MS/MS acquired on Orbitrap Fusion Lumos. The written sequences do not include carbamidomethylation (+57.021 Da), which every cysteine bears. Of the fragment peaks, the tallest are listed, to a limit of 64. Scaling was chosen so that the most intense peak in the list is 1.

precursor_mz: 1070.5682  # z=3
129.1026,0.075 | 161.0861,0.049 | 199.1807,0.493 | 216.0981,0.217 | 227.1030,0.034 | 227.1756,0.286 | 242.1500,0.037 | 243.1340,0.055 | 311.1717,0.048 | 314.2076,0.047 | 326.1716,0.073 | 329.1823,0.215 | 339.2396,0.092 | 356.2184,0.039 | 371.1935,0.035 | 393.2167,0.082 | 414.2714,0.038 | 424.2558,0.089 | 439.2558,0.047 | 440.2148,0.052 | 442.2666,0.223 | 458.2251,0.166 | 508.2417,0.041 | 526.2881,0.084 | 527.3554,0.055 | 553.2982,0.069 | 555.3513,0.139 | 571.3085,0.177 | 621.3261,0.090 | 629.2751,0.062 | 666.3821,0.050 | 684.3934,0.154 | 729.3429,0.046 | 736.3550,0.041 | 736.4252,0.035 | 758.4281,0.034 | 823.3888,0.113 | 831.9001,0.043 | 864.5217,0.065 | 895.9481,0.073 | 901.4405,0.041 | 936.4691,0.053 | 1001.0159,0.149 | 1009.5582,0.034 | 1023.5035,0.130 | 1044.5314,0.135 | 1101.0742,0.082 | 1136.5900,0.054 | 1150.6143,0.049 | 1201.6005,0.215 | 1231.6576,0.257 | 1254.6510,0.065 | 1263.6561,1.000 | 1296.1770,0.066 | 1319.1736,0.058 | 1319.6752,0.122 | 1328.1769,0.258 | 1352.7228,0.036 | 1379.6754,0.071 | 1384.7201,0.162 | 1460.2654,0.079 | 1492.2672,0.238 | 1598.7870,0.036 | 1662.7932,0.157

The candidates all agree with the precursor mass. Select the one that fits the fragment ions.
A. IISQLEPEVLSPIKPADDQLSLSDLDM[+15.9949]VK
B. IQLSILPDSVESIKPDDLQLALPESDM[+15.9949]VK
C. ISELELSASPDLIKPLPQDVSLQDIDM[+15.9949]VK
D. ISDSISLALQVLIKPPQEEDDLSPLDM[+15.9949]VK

A, which is IISQLEPEVLSPIKPADDQLSLSDLDM[+15.9949]VK. b and y ions with a match: 27 for A, 7 for B, 6 for C and 4 for D.

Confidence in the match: near certain, 99%
Peak identities: y1-H2O at 129.1026 | a2 at 199.1807 | internal-SQ at 216.0981 | internal-EP at 227.1030 | b2 at 227.1756 | internal-QL at 242.1500 | internal-LE at 243.1340 | y5^2+ at 311.1717 | b3 at 314.2076 | internal-PEV at 326.1716 | internal-ISQ at 329.1823 | internal-PIK at 339.2396 | internal-QLE at 371.1935 | y3 at 393.2167 | a4 at 414.2714 | b4-H2O at 424.2558 | internal-PEVL at 439.2558 | b4 at 442.2666 | internal-SQLE at 458.2251 | y4 at 508.2417 | internal-PEVLS at 526.2881 | a5 at 527.3554 | b5 at 555.3513 | y5 at 621.3261 | b6-H2O at 666.3821 | b6 at 684.3934 | y6 at 736.3550 | y7 at 823.3888 | y15^2+ at 831.9001 | y16^2+ at 895.9481 | y8 at 936.4691 | y18^2+ at 1001.0159 | b9 at 1009.5582 | y9 at 1023.5035 | y19^2+ at 1044.5314 | y20^2+ at 1101.0742 | y10 at 1136.5900 | y21^2+ at 1150.6143 | y23-CH4SO^2+ at 1231.6576 | y23-H2O^2+ at 1254.6510 | y23^2+ at 1263.6561 | y24-CH4SO^2+ at 1296.1770 | y24-H2O^2+ at 1319.1736 | y24-NH3^2+ at 1319.6752 | y24^2+ at 1328.1769 | y25-CH4SO^2+ at 1352.7228 | y12 at 1379.6754 | y25^2+ at 1384.7201 | y27-CH4SO^2+ at 1460.2654 | y27^2+ at 1492.2672 | y15-CH4SO at 1598.7870 | y15 at 1662.7932